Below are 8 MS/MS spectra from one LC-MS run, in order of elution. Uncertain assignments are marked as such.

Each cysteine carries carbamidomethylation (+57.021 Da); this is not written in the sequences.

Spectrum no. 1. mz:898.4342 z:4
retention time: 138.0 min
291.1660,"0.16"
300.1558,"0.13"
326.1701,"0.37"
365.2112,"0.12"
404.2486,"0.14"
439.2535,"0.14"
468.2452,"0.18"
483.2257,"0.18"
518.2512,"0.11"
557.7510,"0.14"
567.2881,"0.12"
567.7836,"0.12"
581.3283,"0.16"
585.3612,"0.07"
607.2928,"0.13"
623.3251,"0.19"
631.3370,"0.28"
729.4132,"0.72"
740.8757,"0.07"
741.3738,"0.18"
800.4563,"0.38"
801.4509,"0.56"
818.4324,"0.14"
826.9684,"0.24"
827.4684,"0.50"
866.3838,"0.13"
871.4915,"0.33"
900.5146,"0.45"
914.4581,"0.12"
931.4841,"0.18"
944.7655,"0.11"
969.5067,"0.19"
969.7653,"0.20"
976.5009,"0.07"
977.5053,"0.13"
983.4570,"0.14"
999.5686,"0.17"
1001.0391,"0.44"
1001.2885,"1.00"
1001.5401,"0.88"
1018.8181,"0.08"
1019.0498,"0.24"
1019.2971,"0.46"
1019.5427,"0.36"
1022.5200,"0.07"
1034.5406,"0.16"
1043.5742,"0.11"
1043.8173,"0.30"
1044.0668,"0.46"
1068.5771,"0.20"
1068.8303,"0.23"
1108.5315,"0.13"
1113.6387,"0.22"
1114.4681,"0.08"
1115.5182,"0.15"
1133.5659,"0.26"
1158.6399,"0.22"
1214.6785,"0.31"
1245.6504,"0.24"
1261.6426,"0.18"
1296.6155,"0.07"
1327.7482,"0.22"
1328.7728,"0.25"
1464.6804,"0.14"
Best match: IADFGLSNIMTDGEFLQTSCGSPNYAAPEVISGK via the M+1 peak
Probability: 0.90
Annotation:
m/z 291.1660: y3
m/z 404.2486: y4
m/z 729.4132: y7
m/z 365.2112: y7++
m/z 800.4563: y8
m/z 871.4915: y9
m/z 1034.5406: y10
m/z 1245.6504: y12
m/z 623.3251: y12++
m/z 300.1558: b3
m/z 931.4841: b9
m/z 1464.6804: b14
m/z 914.4581: b9-NH3

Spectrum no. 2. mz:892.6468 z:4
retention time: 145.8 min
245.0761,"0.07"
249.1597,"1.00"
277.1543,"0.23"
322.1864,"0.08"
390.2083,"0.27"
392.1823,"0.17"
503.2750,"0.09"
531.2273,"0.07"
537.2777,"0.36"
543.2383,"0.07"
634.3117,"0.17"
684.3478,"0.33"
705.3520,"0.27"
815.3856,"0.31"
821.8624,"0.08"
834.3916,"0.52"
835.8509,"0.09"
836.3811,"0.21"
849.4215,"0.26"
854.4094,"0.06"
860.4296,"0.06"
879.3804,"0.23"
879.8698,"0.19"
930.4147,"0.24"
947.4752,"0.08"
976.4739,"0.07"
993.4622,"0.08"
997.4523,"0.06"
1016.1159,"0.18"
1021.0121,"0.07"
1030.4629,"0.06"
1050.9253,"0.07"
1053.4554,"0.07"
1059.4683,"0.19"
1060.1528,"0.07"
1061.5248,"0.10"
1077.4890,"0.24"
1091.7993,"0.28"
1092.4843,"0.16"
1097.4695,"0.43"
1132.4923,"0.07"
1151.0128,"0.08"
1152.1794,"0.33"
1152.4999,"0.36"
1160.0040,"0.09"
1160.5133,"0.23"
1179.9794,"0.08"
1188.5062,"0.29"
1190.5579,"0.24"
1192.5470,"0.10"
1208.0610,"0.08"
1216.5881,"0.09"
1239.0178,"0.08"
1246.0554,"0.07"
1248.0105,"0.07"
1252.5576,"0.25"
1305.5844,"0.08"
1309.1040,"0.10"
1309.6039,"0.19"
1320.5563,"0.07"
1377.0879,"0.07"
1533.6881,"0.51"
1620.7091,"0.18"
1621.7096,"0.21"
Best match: IYDEGGEDAIKGGGEGGGFHSPMDIFDMFFGTGR via the M+1 peak
Probability: 0.99
Annotation:
m/z 390.2083: y4
m/z 537.2777: y5
m/z 684.3478: y6
m/z 815.3856: y7
m/z 930.4147: y8
m/z 1077.4890: y9
m/z 1190.5579: y10
m/z 1533.6881: y13
m/z 1620.7091: y14
m/z 879.3804: y15++
m/z 1160.0040: y22++
m/z 1188.5062: y23++
m/z 1252.5576: y24++
m/z 1309.1040: y25++
m/z 1016.1159: y30+++
m/z 1097.4695: y32+++
m/z 277.1543: b2
m/z 392.1823: b3
m/z 1305.5844: b13
m/z 1059.4683: y9-H2O
m/z 1151.0128: y22-H2O++
m/z 1179.9794: b24-H2O++
m/z 249.1597: a2
m/z 245.0761: int DE
m/z 1160.5133: y22++ M+1
m/z 1309.6039: y25++ M+1
m/z 1621.7096: y14 M+1

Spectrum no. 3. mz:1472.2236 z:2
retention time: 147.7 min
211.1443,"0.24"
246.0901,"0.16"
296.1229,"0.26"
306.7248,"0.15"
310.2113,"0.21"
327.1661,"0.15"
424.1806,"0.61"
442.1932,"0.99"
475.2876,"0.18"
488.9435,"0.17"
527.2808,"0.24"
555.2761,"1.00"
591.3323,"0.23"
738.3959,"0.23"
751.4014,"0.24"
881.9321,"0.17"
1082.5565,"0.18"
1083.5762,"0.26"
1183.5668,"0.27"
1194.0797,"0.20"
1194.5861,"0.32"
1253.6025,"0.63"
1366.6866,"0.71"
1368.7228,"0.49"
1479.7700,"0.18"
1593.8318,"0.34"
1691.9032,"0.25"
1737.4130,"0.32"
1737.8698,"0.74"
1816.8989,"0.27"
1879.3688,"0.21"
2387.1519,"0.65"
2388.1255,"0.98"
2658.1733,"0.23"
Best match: NMITGTSQADCAVLIIASGTGEFEAGISK via the M+2 peak
Probability: 0.90
Annotation:
m/z 475.2876: y5
m/z 751.4014: y7
m/z 1253.6025: y13
m/z 1366.6866: y14
m/z 1479.7700: y15
m/z 246.0901: b2

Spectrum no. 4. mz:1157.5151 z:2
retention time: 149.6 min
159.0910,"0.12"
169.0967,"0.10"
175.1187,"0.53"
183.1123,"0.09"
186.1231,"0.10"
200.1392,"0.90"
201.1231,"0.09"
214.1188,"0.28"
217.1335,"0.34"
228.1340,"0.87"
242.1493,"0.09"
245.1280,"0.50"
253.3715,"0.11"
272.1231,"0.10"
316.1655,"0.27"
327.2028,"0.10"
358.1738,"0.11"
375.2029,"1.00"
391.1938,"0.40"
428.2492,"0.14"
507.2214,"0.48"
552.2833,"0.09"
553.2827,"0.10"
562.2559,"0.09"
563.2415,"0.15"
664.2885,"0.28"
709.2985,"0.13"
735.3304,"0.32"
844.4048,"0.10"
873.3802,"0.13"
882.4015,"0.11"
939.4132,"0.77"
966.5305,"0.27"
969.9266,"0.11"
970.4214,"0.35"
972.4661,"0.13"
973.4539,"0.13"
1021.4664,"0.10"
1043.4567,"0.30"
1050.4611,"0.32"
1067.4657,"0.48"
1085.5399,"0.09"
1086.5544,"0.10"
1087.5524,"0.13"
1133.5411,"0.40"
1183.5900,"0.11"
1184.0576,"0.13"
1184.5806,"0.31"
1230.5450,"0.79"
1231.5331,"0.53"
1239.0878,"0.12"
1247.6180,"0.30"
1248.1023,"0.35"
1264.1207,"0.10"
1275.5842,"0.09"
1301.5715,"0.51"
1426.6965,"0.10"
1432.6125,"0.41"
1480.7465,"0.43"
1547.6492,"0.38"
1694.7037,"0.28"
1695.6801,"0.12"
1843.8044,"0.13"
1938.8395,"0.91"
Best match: NLFPFFDMAYQGFATGDTDR via the M+1 peak
Probability: 0.99
Annotation:
m/z 175.1187: y1
m/z 391.1938: y3
m/z 563.2415: y5
m/z 664.2885: y6
m/z 735.3304: y7
m/z 882.4015: y8
m/z 939.4132: y9
m/z 1067.4657: y10
m/z 1230.5450: y11
m/z 1301.5715: y12
m/z 1432.6125: y13
m/z 1547.6492: y14
m/z 1694.7037: y15
m/z 1938.8395: y17
m/z 969.9266: y17++
m/z 1043.4567: y18++
m/z 228.1340: b2
m/z 375.2029: b3
m/z 1050.4611: y10-NH3
m/z 358.1738: b3-NH3
m/z 200.1392: a2
m/z 217.1335: int FP-CO
m/z 245.1280: int FP
m/z 507.2214: int PFFD
m/z 709.2985: int PFFDMA
m/z 970.4214: y17++ M+1

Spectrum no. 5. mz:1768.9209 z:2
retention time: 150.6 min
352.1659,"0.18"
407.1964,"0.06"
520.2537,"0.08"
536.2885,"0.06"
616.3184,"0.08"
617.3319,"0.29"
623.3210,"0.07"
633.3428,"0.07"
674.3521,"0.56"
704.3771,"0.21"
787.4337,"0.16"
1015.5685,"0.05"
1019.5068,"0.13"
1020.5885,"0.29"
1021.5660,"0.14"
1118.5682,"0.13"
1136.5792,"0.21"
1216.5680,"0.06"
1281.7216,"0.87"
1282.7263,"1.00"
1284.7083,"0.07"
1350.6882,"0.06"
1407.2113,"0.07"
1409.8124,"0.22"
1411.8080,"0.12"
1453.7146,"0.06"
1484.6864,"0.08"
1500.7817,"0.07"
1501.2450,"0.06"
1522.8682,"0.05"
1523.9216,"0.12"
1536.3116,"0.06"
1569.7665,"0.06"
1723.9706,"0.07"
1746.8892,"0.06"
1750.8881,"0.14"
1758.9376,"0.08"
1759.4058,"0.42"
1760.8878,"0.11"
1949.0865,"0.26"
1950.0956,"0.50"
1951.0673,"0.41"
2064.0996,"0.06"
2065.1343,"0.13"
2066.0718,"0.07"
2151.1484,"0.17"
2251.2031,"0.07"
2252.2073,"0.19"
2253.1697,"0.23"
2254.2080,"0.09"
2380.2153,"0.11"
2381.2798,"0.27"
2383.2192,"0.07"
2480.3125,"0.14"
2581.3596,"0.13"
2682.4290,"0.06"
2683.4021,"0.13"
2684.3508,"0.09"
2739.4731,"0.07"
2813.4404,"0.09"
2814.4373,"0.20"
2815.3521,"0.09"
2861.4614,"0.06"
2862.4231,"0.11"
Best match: GFFIASVMTTVETSN(deam)PEAELKPGLNLLGPIMEK via the M+2 peak
Probability: 0.90
Annotation:
m/z 407.1964: y3
m/z 617.3319: y5
m/z 674.3521: y6
m/z 787.4337: y7
m/z 1281.7216: y12
m/z 1409.8124: y13
m/z 1949.0865: y18
m/z 2064.0996: y19
m/z 2151.1484: y20
m/z 2252.2073: y21
m/z 2480.3125: y23
m/z 2581.3596: y24
m/z 2682.4290: y25
m/z 2813.4404: y26
m/z 1407.2113: y26++
m/z 352.1659: b3
m/z 536.2885: b5
m/z 623.3210: b6
m/z 2861.4614: b27
m/z 704.3771: b7-H2O
m/z 1136.5792: b11-H2O
m/z 1453.7146: b14-H2O
m/z 1758.9376: precursor-H2O++
m/z 1759.4058: precursor-NH3++
m/z 1282.7263: y12 M+1
m/z 1950.0956: y18 M+1
m/z 2814.4373: y26 M+1

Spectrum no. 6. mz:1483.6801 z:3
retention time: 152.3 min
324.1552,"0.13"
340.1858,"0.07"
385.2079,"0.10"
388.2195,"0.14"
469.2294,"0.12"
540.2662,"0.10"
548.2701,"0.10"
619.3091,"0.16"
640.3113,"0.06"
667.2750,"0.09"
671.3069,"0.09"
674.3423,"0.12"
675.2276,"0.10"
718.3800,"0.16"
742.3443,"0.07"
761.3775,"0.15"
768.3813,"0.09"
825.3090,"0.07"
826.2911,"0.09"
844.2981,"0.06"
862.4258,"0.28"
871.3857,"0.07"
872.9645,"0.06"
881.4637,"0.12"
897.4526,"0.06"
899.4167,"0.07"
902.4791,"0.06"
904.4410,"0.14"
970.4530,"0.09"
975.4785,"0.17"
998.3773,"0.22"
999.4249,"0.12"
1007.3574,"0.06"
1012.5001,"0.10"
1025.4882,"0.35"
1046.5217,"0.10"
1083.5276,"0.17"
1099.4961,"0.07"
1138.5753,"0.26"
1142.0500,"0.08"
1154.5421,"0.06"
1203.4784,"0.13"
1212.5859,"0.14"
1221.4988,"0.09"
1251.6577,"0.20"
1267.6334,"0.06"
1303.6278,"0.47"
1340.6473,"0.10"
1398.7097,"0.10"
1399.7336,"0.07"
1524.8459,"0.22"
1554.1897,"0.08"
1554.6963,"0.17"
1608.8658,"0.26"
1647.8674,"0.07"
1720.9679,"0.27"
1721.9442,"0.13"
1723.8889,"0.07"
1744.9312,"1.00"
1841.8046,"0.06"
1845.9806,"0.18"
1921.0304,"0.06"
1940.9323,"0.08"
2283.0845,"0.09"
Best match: LDIPLEEAMAEQPDECPPEPMDSEDPLFLLYTSGSTGQPK via the M+2 peak
Probability: 0.90
Annotation:
m/z 674.3423: y7
m/z 761.3775: y8
m/z 862.4258: y9
m/z 1025.4882: y10
m/z 1138.5753: y11
m/z 1251.6577: y12
m/z 1398.7097: y13
m/z 1608.8658: y15
m/z 1723.8889: y16
m/z 2283.0845: y21
m/z 1142.0500: y21++
m/z 1303.6278: y24++
m/z 1554.1897: y28++
m/z 881.4637: b8
m/z 1012.5001: b9
m/z 1083.5276: b10
m/z 1212.5859: b11
m/z 1340.6473: b12
m/z 1841.8046: b16
m/z 324.1552: int PPE
m/z 340.1858: int PLE
m/z 469.2294: int PLEE
m/z 540.2662: int PLEEA
m/z 667.2750: int PPEPMD
m/z 671.3069: int PLEEAM
m/z 675.2276: int PMDSED
m/z 1554.6963: y28++ M+1

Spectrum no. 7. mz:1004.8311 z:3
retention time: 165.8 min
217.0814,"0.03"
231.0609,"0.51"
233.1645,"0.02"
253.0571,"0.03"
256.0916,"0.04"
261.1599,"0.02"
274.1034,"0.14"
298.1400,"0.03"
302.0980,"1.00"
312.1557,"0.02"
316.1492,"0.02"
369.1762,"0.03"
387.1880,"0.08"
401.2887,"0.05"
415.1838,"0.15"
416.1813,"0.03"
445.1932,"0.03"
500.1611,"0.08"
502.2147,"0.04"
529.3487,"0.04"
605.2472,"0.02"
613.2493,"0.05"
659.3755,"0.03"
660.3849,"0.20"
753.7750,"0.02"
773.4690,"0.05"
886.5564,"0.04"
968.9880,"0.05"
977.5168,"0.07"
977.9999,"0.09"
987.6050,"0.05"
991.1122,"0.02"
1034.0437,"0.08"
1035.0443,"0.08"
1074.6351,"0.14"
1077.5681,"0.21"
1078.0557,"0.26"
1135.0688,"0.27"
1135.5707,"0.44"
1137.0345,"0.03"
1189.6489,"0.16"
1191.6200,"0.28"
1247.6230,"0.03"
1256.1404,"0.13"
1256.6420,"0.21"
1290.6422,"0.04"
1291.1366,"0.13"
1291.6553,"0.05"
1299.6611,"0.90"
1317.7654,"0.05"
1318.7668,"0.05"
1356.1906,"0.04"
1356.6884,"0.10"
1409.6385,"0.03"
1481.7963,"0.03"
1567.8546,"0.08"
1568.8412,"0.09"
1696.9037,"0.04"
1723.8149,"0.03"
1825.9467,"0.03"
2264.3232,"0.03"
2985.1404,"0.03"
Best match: DDAISELDSLQEESYKDSTLIMQLLR
Probability: 0.99
Annotation:
m/z 401.2887: y3
m/z 529.3487: y4
m/z 660.3849: y5
m/z 773.4690: y6
m/z 886.5564: y7
m/z 987.6050: y8
m/z 1074.6351: y9
m/z 1189.6489: y10
m/z 1317.7654: y11
m/z 659.3755: y11++
m/z 1567.8546: y13
m/z 1696.9037: y14
m/z 1825.9467: y15
m/z 977.5168: y16++
m/z 1034.0437: y17++
m/z 1077.5681: y18++
m/z 1135.0688: y19++
m/z 1191.6200: y20++
m/z 1256.1404: y21++
m/z 1299.6611: y22++
m/z 1356.1906: y23++
m/z 231.0609: b2
m/z 302.0980: b3
m/z 415.1838: b4
m/z 502.2147: b5
m/z 968.9880: y16-NH3++
m/z 1247.6230: y21-NH3++
m/z 1290.6422: y22-H2O++
m/z 1291.1366: y22-NH3++
m/z 613.2493: b6-H2O
m/z 274.1034: a3
m/z 387.1880: a4
m/z 217.0814: int SE
m/z 298.1400: int LDS-H2O
m/z 316.1492: int LDS
m/z 445.1932: int SELD
m/z 1135.5707: y19++ M+1
m/z 1256.6420: y21++ M+1
m/z 1318.7668: y11 M+1
m/z 1356.6884: y23++ M+1

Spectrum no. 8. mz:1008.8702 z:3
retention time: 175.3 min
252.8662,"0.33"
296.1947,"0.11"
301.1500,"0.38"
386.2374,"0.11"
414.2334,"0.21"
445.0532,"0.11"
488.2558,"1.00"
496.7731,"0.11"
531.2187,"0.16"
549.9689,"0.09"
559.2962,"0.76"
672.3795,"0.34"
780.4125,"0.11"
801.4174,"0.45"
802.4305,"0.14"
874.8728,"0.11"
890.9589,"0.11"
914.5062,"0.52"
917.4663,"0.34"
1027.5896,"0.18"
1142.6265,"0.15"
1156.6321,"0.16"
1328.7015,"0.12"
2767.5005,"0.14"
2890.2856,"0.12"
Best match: ISAAAPVYQAAVM(ox)EYLTAEILELAGNAAR via the M+2 peak
Probability: 0.80
Close rivals: ISAAAP(ox)VYQAAVMEYLTAEILELAGNAAR via the M+2 peak [0.05]
Annotation (top candidate):
m/z 488.2558: y5
m/z 559.2962: y6
m/z 672.3795: y7
m/z 801.4174: y8
m/z 914.5062: y9
m/z 1027.5896: y10
m/z 1156.6321: y11
m/z 1328.7015: y13
m/z 414.2334: b5
m/z 1142.6265: b12
m/z 386.2374: a5
m/z 301.1500: int SAAA

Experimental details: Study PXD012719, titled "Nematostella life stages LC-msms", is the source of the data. Species of origin: Nematostella vectensis. Proteins were subjected to digestion with trypsin. Instrument: Q Exactive, HCD.